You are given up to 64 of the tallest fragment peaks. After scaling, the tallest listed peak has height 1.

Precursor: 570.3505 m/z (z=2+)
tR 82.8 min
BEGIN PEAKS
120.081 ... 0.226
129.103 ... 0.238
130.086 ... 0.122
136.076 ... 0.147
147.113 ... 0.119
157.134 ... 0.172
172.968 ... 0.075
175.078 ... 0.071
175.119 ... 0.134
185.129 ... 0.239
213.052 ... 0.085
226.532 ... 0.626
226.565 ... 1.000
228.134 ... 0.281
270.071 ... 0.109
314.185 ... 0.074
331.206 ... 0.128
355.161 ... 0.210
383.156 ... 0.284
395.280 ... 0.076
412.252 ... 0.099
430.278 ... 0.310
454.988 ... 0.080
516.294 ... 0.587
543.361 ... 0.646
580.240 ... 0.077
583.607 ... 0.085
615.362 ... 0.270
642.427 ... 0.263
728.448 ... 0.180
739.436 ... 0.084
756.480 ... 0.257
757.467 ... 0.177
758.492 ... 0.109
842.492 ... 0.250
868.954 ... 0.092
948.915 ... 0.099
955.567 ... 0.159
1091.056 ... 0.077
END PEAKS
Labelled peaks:
175.119	y1
516.294	y4
615.362	y5
728.448	y6
842.492	y7
955.567	y8
185.129	b2
412.252	b4
157.134	a2
120.081	F immonium
Interpretation: LALNLVPFPR
Posterior probability: 99%
Molecular formula: C55H90N14O12; Mass error: +0.2 ppm; Explained intensity: 28%; Bond coverage: 6 of 9; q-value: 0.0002

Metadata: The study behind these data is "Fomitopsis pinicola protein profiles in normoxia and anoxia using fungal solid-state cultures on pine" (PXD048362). Sample organism: Fomitopsis pinicola. Digestion protease: trypsin. The measurements were made on Orbitrap Exploris 480.